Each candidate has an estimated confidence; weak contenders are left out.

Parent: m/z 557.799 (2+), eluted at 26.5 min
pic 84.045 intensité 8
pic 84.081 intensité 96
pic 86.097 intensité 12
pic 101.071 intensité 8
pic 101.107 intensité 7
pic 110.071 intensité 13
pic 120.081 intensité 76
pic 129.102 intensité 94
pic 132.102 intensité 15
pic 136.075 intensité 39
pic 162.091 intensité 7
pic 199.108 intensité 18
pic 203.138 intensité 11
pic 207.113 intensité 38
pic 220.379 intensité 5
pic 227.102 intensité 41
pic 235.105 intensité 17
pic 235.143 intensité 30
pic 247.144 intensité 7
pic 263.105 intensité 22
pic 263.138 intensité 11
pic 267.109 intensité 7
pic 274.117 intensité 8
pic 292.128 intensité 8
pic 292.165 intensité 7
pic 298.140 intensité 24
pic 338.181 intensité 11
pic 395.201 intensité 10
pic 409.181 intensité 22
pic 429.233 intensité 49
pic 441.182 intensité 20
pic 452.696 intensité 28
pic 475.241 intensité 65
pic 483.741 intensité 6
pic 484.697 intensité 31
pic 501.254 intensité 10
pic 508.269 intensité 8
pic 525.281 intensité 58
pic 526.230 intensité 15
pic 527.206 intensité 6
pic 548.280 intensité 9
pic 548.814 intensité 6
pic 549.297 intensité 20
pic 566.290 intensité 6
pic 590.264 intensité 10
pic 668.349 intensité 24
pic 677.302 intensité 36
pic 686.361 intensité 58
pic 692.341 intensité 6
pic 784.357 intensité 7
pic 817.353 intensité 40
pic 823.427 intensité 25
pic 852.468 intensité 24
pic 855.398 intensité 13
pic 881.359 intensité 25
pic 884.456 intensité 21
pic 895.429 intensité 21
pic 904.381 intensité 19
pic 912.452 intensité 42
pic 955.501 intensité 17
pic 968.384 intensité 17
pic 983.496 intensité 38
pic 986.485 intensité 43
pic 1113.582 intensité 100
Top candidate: KYKEHPEAL [firm, 99%]
PTMs: none; Formula: C51H79N13O15; Monoisotopic mass: 1113.5819 Da; Backbone bonds with an ion: 6 of 8; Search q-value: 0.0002; From protein: Integrator complex subunit 3 (INTS3, Q68E01); Position in protein: 833-841; Observed mass: 1113.583 Da; Order taken from the database: K3-E4, P6-E7
Annotated peaks: 132.102 = y1 | 203.138 = y2 | 429.233 = y4 | 566.290 = y5 | 823.427 = y7 | 986.485 = y8 | 292.165 = b2 | 549.297 = b4 | 686.361 = b5 | 912.452 = b7 | 983.496 = b8 | 548.280 = y5-H2O | 668.349 = b5-H2O | 895.429 = b7-NH3 | 483.741 = b8-NH3++ | 101.107 = a1 | 884.456 = a7 | 955.501 = a8 | 298.140 = internal PEA | 395.201 = internal KEH | 84.045 = imm. E-H2O | 84.081 = imm. K-NH3 | 86.097 = imm. L/I | 110.071 = imm. H | 136.075 = imm. Y
Probably co-isolated: FSGM(+15.99)SDHRY/2 at m/z 558.23, with 235.105 = b2 | 292.128 = b3 | 338.181 = y2 | 475.241 = y3 | 590.264 = y4 | 677.302 = y5 | 881.359 = y7 | 968.384 = y8

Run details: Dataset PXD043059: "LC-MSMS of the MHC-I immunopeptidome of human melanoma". The sample originates from Homo sapiens. The sample: extract: MHC class I immunoprecipitated peptides. Digestion protocol: none (no protease). For these measurements the instrument was orbitrap.